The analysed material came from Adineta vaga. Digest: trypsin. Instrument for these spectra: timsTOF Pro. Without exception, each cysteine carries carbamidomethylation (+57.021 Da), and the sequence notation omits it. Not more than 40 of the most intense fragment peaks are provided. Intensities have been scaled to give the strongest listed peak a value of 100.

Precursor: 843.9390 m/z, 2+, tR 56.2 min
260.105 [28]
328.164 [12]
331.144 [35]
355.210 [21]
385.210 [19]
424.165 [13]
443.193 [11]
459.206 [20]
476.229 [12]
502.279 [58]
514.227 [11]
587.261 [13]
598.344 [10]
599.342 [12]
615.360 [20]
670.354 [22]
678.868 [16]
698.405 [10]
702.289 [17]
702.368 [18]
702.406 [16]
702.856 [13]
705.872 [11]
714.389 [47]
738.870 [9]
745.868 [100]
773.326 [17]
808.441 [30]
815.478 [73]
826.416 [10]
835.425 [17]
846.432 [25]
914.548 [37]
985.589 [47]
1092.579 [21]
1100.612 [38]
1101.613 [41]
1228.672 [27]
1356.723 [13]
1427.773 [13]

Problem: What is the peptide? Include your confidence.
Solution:
1. MQAQQDAVSLIFHAK	0.99

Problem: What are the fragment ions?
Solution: y7 at 815.478, y4 at 502.279, y13(2+) at 714.389, y9 at 985.589, y10 isotope at 1101.613, y10 at 1100.612, y8 at 914.548, b3 at 331.144, b2 at 260.105, y11 at 1228.672, y12-NH3(2+) at 670.354, y3 at 355.210, b4 at 459.206, y5 at 615.360, b7 at 773.326, precursor-NH3(2+) at 835.425, b6 at 702.289, y12(2+) at 678.868, y12 at 1356.723, y13 at 1427.773, b5 at 587.261, internal-QAQ at 328.164, y13-NH3(2+) at 705.872

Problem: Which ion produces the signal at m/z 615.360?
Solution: m/z 615.360: y5, the last 5 residues (IFHAK), charge 1+.

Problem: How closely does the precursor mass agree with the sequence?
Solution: Error +4.5 ppm vs. calculated m/z 843.9352.

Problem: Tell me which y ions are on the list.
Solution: y3, y4, y5, y7, y8, y9, y10, y11, y12 and y13.